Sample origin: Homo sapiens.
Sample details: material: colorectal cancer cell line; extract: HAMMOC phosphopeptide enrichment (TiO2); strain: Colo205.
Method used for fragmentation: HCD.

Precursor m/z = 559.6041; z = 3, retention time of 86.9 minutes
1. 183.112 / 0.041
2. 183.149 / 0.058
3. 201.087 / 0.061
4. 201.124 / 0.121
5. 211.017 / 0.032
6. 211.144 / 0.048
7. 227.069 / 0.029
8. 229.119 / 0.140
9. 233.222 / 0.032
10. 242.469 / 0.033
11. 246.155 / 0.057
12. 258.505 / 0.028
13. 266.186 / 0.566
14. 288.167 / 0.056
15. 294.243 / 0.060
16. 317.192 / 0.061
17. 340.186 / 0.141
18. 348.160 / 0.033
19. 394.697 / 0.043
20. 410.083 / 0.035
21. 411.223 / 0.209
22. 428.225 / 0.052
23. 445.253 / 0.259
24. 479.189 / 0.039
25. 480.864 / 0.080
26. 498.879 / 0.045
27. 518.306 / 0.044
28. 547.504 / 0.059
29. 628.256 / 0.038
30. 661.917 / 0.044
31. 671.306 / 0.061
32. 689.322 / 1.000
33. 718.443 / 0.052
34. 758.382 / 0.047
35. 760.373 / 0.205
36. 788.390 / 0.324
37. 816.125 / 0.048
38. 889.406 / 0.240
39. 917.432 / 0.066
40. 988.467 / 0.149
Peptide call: PLEAFMAEVEDQAAR (confidence 0.99)
Theoretical neutral mass: 1675.7876 Da
Error: +1.7 ppm
Matched intensity: 70%
Cleavages seen: 10 of 14
From protein: ATP-dependent RNA helicase DDX42 (DDX42, Q86XP3)
Protein's organism: Homo sapiens
Order taken from the database: P1-L2, F5-M6, E10-D11, A14-R15
Annotated peaks: 183.149 = a2, 201.087 = EA internal, 201.124 = EV-CO internal, 211.144 = b2, 229.119 = EV internal, 246.155 = y2, 317.192 = y3, 340.186 = b3, 394.697 = y7^2+, 411.223 = b4, 428.225 = y4-NH3, 445.253 = y4, 671.306 = y6-H2O, 689.322 = b6, 760.373 = b7, 788.390 = y7, 889.406 = b8, 917.432 = y8, 988.467 = b9